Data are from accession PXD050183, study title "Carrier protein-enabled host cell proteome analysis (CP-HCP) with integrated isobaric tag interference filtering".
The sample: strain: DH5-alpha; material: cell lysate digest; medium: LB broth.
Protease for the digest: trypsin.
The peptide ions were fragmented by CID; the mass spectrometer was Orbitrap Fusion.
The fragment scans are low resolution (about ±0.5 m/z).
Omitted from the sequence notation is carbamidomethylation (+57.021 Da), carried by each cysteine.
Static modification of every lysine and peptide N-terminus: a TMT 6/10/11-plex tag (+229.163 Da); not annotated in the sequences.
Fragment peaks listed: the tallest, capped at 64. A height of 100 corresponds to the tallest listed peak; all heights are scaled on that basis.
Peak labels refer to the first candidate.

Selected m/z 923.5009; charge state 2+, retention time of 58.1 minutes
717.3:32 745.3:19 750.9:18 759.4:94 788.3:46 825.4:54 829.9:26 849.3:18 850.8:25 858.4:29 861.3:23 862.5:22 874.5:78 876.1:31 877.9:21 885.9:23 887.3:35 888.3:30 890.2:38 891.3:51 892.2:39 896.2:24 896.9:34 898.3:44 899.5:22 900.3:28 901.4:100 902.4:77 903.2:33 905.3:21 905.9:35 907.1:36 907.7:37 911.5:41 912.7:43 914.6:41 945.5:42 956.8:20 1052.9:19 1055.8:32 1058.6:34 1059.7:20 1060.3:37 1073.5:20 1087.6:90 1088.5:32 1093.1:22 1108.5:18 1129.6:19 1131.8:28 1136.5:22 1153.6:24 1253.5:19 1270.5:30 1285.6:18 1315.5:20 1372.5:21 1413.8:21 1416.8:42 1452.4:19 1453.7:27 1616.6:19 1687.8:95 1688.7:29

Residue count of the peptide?
Its length is 12 residues.

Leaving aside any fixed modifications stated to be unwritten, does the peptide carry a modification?
Negative.

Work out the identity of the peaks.
759.4 y4
874.5 y5 +D
945.5 y6 +A
1058.6 y7 +L
1129.6 y8 +A
1416.8 y10 +TW
717.3 b4
788.3 b5 +A
901.4 b6 +L
1087.6 b8 +AD
1413.8 b10 +YY
914.6 parent-H2O²⁺
1059.7 y7 M+1
1088.5 b8 M+1

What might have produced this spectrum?
AETWALADYYGK
Chance of being right: 99%
Alternatives: none in contention